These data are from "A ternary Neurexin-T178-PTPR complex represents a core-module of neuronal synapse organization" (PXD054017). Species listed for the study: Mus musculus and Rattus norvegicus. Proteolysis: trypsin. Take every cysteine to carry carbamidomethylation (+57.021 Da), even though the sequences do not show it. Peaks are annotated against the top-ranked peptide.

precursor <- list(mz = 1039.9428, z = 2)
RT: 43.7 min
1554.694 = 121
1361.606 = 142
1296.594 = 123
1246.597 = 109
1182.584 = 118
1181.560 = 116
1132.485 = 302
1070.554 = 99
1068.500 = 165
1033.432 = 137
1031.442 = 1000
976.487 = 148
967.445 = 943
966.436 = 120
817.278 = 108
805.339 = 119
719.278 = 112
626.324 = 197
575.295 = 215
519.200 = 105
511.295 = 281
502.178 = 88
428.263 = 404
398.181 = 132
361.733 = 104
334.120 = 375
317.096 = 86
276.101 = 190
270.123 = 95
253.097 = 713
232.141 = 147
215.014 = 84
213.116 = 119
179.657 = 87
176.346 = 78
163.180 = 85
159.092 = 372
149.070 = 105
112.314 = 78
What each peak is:
232.141,y2 +GR
428.263,y4 +PV
575.295,y5 +M[+15.9949]
805.339,y7 +DD
1031.442,y9 +PE
1132.485,y10 +T
334.120,b2 +WM[+15.9949]
519.200,b4 +QG
719.278,b6 +AE
511.295,y5-CH4SO
626.324,y6-CH4SO
967.445,y9-CH4SO
1296.594,y12-CH4SO
270.123,b2-CH4SO
398.181,b3-CH4SO
502.178,b4-NH3
817.278,b7-NH3
276.101,int. M[+15.9949]Q
159.092,imm. W
Interpretation: WM[+15.9949]QGAEDLTPEDDM[+15.9949]PVGR
Est. probability: 0.99
Modifications: oxidation on M2 and oxidation on M14
Elemental formula: C86H131N23O33S2
Calculated monoisotopic mass: 2077.8721 Da
Share of listed intensity explained: 65%
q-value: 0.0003
Precursor neutral mass: 2077.871 Da
Order taken from the database: W1-M2, Q3-G4, A5-E6, D7-L8, P10-E11, P15-V16, G17-R18